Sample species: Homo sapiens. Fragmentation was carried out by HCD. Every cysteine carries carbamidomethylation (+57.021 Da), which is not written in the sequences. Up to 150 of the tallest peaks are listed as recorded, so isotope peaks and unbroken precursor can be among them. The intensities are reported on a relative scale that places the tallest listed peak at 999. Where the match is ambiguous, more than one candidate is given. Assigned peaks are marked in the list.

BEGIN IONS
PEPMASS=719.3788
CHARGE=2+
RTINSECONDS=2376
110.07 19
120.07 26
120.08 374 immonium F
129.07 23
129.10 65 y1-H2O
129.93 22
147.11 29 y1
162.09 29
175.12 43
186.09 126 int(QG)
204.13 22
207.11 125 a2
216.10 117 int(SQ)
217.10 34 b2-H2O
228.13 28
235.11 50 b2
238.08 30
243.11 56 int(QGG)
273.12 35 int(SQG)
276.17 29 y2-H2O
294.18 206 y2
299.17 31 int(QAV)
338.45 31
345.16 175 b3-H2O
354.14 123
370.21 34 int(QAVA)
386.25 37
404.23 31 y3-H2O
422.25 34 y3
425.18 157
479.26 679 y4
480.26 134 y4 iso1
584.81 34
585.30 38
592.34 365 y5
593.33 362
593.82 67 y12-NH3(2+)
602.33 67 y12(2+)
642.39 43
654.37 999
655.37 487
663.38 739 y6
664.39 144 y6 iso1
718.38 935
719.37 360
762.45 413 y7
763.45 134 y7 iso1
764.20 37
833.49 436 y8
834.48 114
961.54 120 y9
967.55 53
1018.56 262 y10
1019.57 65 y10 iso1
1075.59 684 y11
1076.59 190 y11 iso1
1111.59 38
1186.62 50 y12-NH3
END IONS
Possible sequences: {"FSQGGQAVAIGQFK": "99%"}
Calculated mass: 1436.7412 Da | Precursor error: +1.3 ppm | Share of listed intensity explained: 60% | Precursor neutral mass: 1436.743 Da | Order not fixed by the main ion series: F1-S2